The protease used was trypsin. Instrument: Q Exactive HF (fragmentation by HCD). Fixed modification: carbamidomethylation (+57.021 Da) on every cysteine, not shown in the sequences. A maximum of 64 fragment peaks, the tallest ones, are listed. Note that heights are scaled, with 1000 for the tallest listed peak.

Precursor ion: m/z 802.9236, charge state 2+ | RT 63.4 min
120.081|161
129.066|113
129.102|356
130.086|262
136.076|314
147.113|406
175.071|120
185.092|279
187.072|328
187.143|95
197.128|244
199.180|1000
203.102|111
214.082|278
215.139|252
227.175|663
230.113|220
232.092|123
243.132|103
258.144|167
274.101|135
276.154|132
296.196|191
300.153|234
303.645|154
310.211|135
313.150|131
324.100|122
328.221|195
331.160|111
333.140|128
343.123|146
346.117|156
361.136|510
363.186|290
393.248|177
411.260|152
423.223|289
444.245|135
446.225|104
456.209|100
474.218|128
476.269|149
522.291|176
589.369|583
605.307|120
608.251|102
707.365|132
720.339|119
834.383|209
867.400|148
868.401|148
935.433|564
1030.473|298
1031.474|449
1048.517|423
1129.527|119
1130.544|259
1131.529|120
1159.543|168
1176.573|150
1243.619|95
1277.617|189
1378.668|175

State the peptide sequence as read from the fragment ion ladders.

Precursor (2+) at m/z 802.9236: neutral mass 1603.833 Da.

Stepping through the y ions from the C-terminus, beginning from water plus a proton (19.018):
y1 147.113: +128.095 = K
y2 276.154: +129.041 = E
y3 363.186: +87.032 = S
y4 476.269: +113.083 = L/I
y5 605.307: +129.038 = E
y6 720.339: +115.032 = D
y7 834.383: +114.044 = N
y8 935.433: +101.050 = T
y9 1048.517: +113.084 = L/I
y10 1176.573: +128.056 = Q
y11 1277.617: +101.044 = T
y12 1378.668: +101.051 = T
Last y ion to MH+: 226.17 = possibly L/I + L/I

b ions read from the N-terminal end; the starting point is a proton (1.007):
b2 227.175: +226.168 = possibly L/I + L/I
b3 328.221: +101.046 = T

Partial sequence: <226.168>TTQLTNDELSEK. Leu and Ile weigh the same, so both are written L.

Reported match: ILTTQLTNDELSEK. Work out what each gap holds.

IL accounts for the 226.168 gap (calc. 226.168).
Calculated mass 1603.830 Da; observed 1603.833 Da.

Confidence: confident
What each peak is: [(147.113, "y(1) +K"), (276.154, "y(2) +E"), (363.186, "y(3) +S"), (476.269, "y(4) +L"), (605.307, "y(5) +E"), (720.339, "y(6) +D"), (834.383, "y(7) +N"), (935.433, "y(8) +T"), (1048.517, "y(9) +L"), (1176.573, "y(10) +Q"), (1277.617, "y(11) +T"), (1378.668, "y(12) +T"), (227.175, "b(2) +IL"), (328.221, "b(3) +T"), (129.102, "y(1)-H2O"), (130.086, "y(1)-NH3"), (258.144, "y(2)-H2O"), (1159.543, "y(10)-NH3"), (310.211, "b(3)-H2O"), (411.260, "b(4)-H2O"), (199.180, "a(2)"), (185.092, "internal-TT-H2O"), (187.143, "internal-LT-CO"), (197.128, "internal-LT-H2O"), (203.102, "internal-TT"), (215.139, "internal-LT"), (230.113, "internal-TQ"), (243.132, "internal-EL"), (313.150, "internal-TTQ-H2O"), (331.160, "internal-TTQ"), (444.245, "internal-LTTQ")]